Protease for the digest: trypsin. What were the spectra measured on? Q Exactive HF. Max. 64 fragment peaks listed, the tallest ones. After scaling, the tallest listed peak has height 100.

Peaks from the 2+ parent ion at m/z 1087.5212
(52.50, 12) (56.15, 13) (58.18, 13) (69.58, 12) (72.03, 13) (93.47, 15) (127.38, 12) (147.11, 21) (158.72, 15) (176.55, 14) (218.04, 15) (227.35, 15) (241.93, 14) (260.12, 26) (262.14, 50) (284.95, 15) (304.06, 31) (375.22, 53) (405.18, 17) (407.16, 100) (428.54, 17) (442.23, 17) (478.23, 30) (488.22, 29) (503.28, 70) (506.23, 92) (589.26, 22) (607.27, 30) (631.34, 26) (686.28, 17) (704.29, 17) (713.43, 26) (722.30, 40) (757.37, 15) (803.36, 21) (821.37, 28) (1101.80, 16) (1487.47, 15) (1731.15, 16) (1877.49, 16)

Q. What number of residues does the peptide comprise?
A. Residues: 20.

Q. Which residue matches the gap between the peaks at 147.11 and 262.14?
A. The match is aspartate (D): gap 115.03, residue mass 115.03.

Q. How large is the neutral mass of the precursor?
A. That works out to 2173.028 Da: (m/z − 1.00728) × 2.

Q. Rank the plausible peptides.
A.
1) TTGM[Oxidation]VTDVFPLSDYQGALDK, 0.99

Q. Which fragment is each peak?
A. 407.16: b4, 506.23: b5, 503.28: y5, 375.22: y3, 262.14: y2, 722.30: b7, 478.23: a5, 607.27: b6, 488.22: b5-H2O, 821.37: b8, 631.34: y6, 260.12: b3, 589.26: b6-H2O, 803.36: b8-H2O, 147.11: y1, 442.23: b5-CH4SO, 405.18: int(TGM[Oxidation]V), 704.29: b7-H2O, 757.37: b8-CH4SO

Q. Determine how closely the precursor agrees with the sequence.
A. Taking 1087.5197 as the calculated m/z, the error equals +1.4 ppm.